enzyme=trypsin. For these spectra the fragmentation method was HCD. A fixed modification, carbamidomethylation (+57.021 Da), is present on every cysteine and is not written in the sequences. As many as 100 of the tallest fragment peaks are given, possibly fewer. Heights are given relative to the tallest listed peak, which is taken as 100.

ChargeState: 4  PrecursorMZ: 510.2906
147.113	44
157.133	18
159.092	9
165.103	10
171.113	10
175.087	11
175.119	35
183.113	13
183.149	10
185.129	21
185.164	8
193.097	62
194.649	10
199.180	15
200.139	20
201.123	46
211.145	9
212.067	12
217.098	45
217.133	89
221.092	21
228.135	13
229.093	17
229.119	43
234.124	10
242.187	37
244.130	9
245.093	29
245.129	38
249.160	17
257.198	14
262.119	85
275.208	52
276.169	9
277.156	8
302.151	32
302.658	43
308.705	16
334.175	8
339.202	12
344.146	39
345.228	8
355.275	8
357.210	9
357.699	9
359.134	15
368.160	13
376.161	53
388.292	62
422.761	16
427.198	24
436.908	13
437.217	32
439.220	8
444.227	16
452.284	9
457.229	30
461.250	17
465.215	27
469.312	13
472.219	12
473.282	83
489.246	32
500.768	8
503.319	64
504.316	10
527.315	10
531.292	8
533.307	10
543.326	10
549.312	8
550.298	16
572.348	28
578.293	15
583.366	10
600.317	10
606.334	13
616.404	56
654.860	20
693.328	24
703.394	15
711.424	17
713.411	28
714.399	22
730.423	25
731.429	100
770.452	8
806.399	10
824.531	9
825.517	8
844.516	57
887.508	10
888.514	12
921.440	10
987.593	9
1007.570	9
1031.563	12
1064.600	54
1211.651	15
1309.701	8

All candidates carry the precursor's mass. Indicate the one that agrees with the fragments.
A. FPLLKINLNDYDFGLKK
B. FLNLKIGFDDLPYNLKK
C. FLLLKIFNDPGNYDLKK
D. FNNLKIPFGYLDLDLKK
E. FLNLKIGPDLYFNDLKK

Chosen: D (FNNLKIPFGYLDLDLKK).

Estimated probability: 99%
Annotated peaks: 731.429 y6, 217.133 PF-CO internal, 262.119 b2, 503.319 y4, 388.292 y3, 193.097 GY-CO internal, 844.516 y7, 616.404 y5, 1064.600 y9, 376.161 b3, 275.208 y2, 201.123 LD-CO internal, 147.113 y1, 229.119 LD internal, 344.146 DLD internal, 245.129 PF internal, 242.187 LK internal, 302.151 PFG internal, 489.246 b4, 457.229 LDLD internal, 245.093 b2-NH3, 465.215 PFGY internal, 730.423 b6, 693.328 PFGYLD internal, 714.399 y6-NH3, 221.092 GY internal, 654.860 y11^2+, 200.139 NL-CO internal, 461.250 a4, 229.093 NN internal, 249.160 YL-CO internal, 308.705 y5^2+, 422.761 y7^2+, 578.293 PFGYL internal, 359.134 b3-NH3, 257.198 y2-H2O, 606.334 y10^2+, 228.135 NL internal, 368.160 FGY internal, 469.312 NLKI internal, 436.908 y11^3+, 1031.563 b9, 472.219 b4-NH3, 600.317 b5-NH3, 183.149 IP-CO internal, 194.649 y3^2+, 234.124 a2, 211.145 IP internal, 1007.570 y8, 277.156 YL internal, 334.175 GYL internal